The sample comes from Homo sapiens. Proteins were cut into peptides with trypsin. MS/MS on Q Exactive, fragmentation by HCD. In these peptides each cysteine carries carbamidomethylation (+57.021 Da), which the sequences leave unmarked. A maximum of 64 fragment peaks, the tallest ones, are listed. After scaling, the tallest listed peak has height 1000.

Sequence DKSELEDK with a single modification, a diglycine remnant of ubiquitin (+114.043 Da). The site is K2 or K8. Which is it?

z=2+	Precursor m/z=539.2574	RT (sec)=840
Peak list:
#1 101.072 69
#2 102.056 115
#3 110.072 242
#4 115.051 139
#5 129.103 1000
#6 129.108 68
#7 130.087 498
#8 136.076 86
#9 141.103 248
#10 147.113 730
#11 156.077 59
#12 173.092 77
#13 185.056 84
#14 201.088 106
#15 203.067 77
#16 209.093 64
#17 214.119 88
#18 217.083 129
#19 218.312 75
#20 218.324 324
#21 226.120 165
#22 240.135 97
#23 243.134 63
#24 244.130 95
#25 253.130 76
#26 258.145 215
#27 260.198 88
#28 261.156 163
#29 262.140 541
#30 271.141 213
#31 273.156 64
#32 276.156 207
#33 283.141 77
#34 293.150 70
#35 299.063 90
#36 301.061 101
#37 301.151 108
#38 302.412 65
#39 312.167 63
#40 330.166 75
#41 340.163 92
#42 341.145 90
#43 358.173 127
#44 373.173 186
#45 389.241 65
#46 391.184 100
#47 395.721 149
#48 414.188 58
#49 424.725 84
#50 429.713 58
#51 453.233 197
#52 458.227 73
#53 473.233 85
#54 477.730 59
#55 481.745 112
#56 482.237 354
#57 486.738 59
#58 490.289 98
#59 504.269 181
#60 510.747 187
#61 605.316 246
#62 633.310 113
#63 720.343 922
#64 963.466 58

y1+ at 147.113, y2+ at 262.140 and y6+ at 720.343: consistent with K2, not with K8. So it is K2: DK[GG]SELEDK.

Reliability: 0.99
Ions assigned:
- y1-H2O+, 129.10
- y6+, 720.34
- y1+, 147.11
- y2+, 262.14
- y1-NH3+, 130.09
- y3-H2O+, 373.17
- y4+, 504.27
- b2+, 358.17
- immonium E, 102.06
- y5+, 633.31
- y7++, 481.75
- y3+, 391.18
- y2-H2O+, 244.13
- b2-H2O+, 340.16
- b2-NH3+, 341.15
- y7-NH3++, 473.23
- int SEL, 330.17